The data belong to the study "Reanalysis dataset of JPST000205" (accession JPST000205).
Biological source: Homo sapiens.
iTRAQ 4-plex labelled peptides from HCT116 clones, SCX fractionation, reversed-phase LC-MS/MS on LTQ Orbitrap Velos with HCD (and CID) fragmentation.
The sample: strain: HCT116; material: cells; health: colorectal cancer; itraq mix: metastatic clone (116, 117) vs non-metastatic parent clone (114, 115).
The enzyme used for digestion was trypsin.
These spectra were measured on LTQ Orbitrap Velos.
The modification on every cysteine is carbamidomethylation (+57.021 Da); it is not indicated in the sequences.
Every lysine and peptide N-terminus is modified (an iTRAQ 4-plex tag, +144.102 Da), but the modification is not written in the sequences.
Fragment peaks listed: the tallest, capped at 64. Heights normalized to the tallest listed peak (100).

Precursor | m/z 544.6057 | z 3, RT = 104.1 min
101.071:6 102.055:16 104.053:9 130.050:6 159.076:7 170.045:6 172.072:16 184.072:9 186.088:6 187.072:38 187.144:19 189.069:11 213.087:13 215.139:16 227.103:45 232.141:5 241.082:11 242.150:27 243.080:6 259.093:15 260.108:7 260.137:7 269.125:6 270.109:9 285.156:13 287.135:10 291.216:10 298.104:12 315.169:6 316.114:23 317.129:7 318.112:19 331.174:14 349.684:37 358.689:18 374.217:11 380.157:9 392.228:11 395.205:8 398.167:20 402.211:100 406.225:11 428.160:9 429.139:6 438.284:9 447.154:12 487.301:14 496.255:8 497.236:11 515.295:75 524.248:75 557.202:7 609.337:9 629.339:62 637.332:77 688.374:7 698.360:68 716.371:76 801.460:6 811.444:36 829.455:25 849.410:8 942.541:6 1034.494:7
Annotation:
Imm-Q	101.071
Imm-E	102.055
Imm-M	104.053
internal GE-CO	159.076
internal GE	187.072
internal MG	189.069
y2-H2O	227.103
a1	232.141
internal EE-H2O	241.082
internal LQ	242.150
internal EE	259.093
internal QM	260.108
b1	260.137
internal GEE-H2O	298.104
internal INS	315.169
internal GEE	316.114
internal QMG	317.129
internal MGE	318.112
b2	331.174
a3	374.217
b3	402.211
internal MGEE	447.154
a4	487.301
b4	515.295
b5	629.339
a6	688.374
b6-H2O	698.360
b6	716.371
a7	801.460
b7-H2O	811.444
b7	829.455
b8	942.541
Candidate: DAAINSLLQMGEEP
ID confidence: 0.99
Could also be: -
Modified residues: only the fixed ones | Error: -2.5 ppm | Bonds covered: 8 of 13 | Protein match: Toll-interacting protein (TOLLIP, Q9H0E2) | Residues: 261-274